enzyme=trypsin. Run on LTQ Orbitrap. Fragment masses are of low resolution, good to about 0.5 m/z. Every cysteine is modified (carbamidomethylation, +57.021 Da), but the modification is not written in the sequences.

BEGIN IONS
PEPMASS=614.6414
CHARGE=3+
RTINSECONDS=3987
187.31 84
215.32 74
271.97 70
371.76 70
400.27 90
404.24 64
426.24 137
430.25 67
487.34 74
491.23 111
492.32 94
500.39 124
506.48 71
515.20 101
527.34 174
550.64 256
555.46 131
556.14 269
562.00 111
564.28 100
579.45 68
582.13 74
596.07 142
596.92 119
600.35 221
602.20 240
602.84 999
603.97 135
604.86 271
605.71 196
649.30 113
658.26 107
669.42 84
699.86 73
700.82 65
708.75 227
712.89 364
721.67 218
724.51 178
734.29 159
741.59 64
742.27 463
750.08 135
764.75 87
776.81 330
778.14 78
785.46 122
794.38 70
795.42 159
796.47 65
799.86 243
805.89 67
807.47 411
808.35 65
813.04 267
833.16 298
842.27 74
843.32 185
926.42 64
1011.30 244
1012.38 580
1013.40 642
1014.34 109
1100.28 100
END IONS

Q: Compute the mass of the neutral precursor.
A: By the relation M = (m/z − 1.00728) × 3, M is 1840.902 Da.

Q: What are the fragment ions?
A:
  271.97 b3
  371.76 y7(2+)
  400.27 b4
  426.24 y4
  487.34 b5
  500.39 y9(2+)
  515.20 b9(2+)
  527.34 y5
  550.64 b10(2+)
  582.13 b6-18
  600.35 b6
  649.30 b12-18(2+)
  658.26 b12(2+)
  669.42 y12-18(2+)
  699.86 b13-18(2+)
  708.75 b13(2+)
  712.89 y13-18(2+)
  721.67 y13(2+)
  742.27 y7
  776.81 y14-18(2+)
  842.27 y15(2+)
  843.32 b8
  1100.28 b10

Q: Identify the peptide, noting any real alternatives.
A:
1) SALQSINEWASQTTDGK[Label:13C(6)] (very strong)

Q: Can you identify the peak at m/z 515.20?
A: Peak m/z 515.20 -> b9(2+): the first 9 residues (SALQSINEW), charge 2+.

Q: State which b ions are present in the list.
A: b3, b4, b5, b6, b8, b9, b10, b12 and b13.

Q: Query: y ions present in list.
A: y4, y5, y7, y9, y13 and y15.

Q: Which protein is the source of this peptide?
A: Serpin H1 (Serpinh1, P19324), residues 167 to 183.